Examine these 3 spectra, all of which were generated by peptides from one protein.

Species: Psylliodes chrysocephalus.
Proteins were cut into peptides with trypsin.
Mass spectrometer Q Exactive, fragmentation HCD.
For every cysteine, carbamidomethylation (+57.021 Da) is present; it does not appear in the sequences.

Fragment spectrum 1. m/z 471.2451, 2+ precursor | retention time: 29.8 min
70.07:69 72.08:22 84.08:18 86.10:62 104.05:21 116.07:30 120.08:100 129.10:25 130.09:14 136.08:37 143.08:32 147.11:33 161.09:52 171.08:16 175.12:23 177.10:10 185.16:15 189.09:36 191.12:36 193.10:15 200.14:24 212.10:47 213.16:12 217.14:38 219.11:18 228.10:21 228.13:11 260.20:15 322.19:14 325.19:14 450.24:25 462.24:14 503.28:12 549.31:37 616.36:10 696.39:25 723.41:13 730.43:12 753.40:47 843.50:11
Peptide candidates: {"STGFVQFR": 0.99}
Ion assignments:
70.07 69 none
72.08 22 immonium V
84.08 18 none
86.10 62 none
104.05 21 none
116.07 30 none
120.08 100 immonium F
129.10 25 none
130.09 14 none
136.08 37 none
143.08 32 none
147.11 33 none
161.09 52 a2
171.08 16 b2-H2O
175.12 23 y1
177.10 10 none
185.16 15 none
189.09 36 b2
191.12 36 none
193.10 15 none
200.14 24 none
212.10 47 none
213.16 12 none
217.14 38 none
219.11 18 none
228.10 21 b3-H2O
228.13 11 none
260.20 15 none
322.19 14 y2
325.19 14 none
450.24 25 y3
462.24 14 p-H2O^2+
503.28 12 none
549.31 37 y4
616.36 10 none
696.39 25 none
723.41 13 none
730.43 12 none
753.40 47 y6
843.50 11 none

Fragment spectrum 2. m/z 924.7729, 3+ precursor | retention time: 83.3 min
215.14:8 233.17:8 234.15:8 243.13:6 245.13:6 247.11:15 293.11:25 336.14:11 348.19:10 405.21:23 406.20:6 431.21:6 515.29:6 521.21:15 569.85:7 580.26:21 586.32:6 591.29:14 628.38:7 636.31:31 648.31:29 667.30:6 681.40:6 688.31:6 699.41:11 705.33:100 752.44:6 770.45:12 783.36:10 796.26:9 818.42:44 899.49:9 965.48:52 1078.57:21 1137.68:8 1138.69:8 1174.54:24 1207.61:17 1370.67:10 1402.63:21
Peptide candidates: {"IALTTQAAECDPMYEIFLGGWGNSK": 0.99}
Ion assignments:
215.14 8 internal LT
233.17 8 none
234.15 8 y2
243.13 6 internal EI
245.13 6 none
247.11 15 none
293.11 25 internal YE
336.14 11 none
348.19 10 y3
405.21 23 y4
406.20 6 internal YEI
431.21 6 none
515.29 6 none
521.21 15 internal PMYE
569.85 7 none
580.26 21 none
586.32 6 none
591.29 14 y5
628.38 7 none
636.31 31 none
648.31 29 y6
667.30 6 none
681.40 6 b7-H2O
688.31 6 y7-NH3
699.41 11 b7
705.33 100 y7
752.44 6 b8-H2O
770.45 12 b8
783.36 10 none
796.26 9 none
818.42 44 y8
899.49 9 b9
965.48 52 y9
1078.57 21 y10
1137.68 8 none
1138.69 8 none
1174.54 24 b11
1207.61 17 y11
1370.67 10 y12
1402.63 21 b13

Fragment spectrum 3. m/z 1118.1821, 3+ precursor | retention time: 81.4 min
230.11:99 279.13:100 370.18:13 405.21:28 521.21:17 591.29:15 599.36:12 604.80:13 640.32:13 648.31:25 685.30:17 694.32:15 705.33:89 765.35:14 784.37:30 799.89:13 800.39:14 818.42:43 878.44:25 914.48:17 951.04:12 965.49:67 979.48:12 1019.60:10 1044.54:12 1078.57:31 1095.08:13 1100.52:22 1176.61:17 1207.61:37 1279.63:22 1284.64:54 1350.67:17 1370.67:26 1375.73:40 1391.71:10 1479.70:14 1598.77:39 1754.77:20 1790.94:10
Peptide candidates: {"AAN(+0.98)DAHIALTTQAAECDPMYEIFLGGWGNSK": 0.90}
Ion assignments:
230.11 99 a3
279.13 100 none
370.18 13 none
405.21 28 y4
521.21 17 internal PMYE
591.29 15 y5
599.36 12 none
604.80 13 b12^2+
640.32 13 b13^2+
648.31 25 y6
685.30 17 none
694.32 15 b7
705.33 89 y7
765.35 14 b8
784.37 30 none
799.89 13 y14^2+
800.39 14 y14^2+ isotope
818.42 43 y8
878.44 25 b9
914.48 17 none
951.04 12 none
965.49 67 y9
979.48 12 b10
1019.60 10 none
1044.54 12 none
1078.57 31 y10
1095.08 13 none
1100.52 22 none
1176.61 17 none
1207.61 37 y11
1279.63 22 b13
1284.64 54 none
1350.67 17 b14
1370.67 26 y12
1375.73 40 none
1391.71 10 none
1479.70 14 b15
1598.77 39 y14
1754.77 20 b17
1790.94 10 none

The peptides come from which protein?
Farnesoic acid O-methyl transferase domain-containing protein (PSYICH_LOCUS7491, A0A9P0CVC4).

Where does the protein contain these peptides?
STGFVQFR (20-27), AANDAHIALTTQAAECDPMYEIFLGGWGNSK (30-60), IALTTQAAECDPMYEIFLGGWGNSK (36-60).

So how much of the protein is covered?
Covered residues: 39/307 (13%).